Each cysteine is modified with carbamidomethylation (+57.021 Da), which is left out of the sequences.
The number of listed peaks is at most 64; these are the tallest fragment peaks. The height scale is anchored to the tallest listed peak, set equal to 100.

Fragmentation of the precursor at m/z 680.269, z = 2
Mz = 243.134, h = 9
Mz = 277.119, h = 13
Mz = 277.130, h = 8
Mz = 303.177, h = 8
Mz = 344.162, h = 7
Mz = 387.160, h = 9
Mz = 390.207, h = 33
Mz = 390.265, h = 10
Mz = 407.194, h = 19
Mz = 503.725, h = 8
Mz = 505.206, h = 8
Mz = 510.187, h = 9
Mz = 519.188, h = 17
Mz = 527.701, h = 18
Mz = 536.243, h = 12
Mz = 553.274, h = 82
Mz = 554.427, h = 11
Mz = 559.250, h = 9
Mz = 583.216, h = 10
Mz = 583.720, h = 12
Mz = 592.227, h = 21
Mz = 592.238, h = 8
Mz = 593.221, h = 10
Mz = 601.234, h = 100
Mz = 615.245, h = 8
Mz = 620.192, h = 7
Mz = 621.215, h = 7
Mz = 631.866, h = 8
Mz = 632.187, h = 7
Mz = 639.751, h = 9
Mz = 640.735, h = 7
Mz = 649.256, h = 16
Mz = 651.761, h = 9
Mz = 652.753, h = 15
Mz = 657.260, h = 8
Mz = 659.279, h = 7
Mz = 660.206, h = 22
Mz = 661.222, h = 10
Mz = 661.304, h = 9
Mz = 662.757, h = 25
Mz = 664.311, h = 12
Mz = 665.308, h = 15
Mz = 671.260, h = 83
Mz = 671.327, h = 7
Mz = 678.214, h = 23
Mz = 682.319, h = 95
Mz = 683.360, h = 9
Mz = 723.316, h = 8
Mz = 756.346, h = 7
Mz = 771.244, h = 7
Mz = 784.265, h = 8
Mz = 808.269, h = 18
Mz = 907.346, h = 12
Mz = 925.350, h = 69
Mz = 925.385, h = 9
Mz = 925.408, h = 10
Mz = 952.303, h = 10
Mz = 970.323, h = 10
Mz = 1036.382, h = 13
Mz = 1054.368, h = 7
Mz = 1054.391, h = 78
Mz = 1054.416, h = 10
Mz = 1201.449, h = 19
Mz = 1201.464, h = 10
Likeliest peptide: GTFEY(ph)EYSQR [confident]
Modified residues: phosphorylation on Y5 | Theoretical neutral mass: 1358.5180 Da | Protein match: Splicing factor, proline- and glutamine-rich (SFPQ, P23246) | Protein positions: 484-493 | Species: Homo sapiens | Peptide ends: one end was not made by the enzyme | Order not shown by the fragments: Q9-R10
Fragment annotation: 303.177 is y2 | 390.207 is y3 | 553.274 is y4 | 682.319 is y5 | 925.350 is y6 | 1054.391 is y7 | 527.701 is y7++ | 1201.449 is y8 | 601.234 is y8++ | 651.761 is y9++ | 678.214 is b5 | 970.323 is b7 | 536.243 is y4-NH3 | 664.311 is y5-H2O | 907.346 is y6-H2O | 1036.382 is y7-H2O | 519.188 is y7-NH3++ | 592.227 is y8-H2O++ | 660.206 is b5-H2O | 952.303 is b7-H2O | 671.260 is precursor-H2O++ | 277.119 is int(FE)

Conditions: This one is from Homo sapiens. Recorded for this sample: strain: HEK293T; material: cell lysate; extract: TiO2 phosphopeptide enrichment. Proteolysis was carried out with trypsin.